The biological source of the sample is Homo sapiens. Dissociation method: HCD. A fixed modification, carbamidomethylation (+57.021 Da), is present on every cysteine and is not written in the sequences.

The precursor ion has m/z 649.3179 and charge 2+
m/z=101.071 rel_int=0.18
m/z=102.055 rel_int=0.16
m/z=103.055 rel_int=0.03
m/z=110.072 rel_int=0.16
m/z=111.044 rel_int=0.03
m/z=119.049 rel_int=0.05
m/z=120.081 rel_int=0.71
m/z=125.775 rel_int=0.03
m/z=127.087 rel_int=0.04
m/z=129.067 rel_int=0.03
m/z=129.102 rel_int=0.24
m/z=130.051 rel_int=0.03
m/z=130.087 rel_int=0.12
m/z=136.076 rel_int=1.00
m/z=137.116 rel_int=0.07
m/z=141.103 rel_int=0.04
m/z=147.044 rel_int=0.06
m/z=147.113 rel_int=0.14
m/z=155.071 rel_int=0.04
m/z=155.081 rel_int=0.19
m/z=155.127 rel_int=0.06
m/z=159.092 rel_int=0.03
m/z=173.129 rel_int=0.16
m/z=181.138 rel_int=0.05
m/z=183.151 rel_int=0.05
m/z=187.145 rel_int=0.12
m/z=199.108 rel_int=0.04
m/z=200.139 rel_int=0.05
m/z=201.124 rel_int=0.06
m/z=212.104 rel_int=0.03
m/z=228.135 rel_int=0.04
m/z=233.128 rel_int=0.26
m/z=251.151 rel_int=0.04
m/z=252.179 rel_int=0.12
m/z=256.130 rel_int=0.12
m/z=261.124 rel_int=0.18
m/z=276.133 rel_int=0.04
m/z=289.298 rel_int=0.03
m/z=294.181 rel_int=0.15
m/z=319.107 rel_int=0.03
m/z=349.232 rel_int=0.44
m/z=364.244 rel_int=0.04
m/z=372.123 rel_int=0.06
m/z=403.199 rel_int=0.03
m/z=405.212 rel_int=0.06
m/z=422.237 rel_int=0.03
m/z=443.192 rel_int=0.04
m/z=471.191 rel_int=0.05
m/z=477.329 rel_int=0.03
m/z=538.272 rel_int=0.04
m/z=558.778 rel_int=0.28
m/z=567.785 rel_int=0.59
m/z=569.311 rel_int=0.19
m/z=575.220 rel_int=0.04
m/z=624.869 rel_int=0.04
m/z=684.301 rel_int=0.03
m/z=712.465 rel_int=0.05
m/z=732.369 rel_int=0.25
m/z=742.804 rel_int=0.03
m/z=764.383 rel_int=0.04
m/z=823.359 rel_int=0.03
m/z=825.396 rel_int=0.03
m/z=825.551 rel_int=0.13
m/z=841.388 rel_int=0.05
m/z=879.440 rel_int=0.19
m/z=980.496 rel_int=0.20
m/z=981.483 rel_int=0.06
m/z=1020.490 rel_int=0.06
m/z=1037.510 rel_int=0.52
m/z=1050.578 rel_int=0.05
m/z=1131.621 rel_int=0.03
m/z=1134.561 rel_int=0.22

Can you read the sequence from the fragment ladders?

At charge 2+, a precursor m/z of 649.3179 gives a neutral mass of 1296.621 Da.

y ions in order from the C-terminus, measured from water plus a proton (19.018):
y1 147.113: +128.095 = K
y2 294.181: +147.068 = F
y3 422.237: +128.056 = Q
y4 569.311: +147.074 = F
y5 732.369: +163.058 = Y
y6 879.440: +147.071 = F
y7 980.496: +101.056 = T
y8 1037.510: +57.014 = G
y9 1134.561: +97.051 = P
Delta mass, final y ion to intact peptide (MH+): 163.07 = Y

The peptide YPGTFYFQFK is the match, with a theoretical mass of 1296.618 Da.

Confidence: very strong, 99%
Marked peaks: y1 147.113 | y2 294.181 | y3 422.237 | y4 569.311 | y5 732.369 | y6 879.440 | y7 980.496 | y8 1037.510 | y9 1134.561 | y9^2 567.785 | b2 261.124 | y1-H2O 129.102 | y1-NH3 130.087 | y3-NH3 405.212 | y8-NH3 1020.490 | y9-H2O^2 558.778 | a2 233.128 | internal PG-CO 127.087 | internal PG 155.081 | internal PGT 256.130 | internal FQ 276.133 | internal PGTF 403.199 | immonium Q 101.071 | immonium F 120.081 | immonium Y 136.076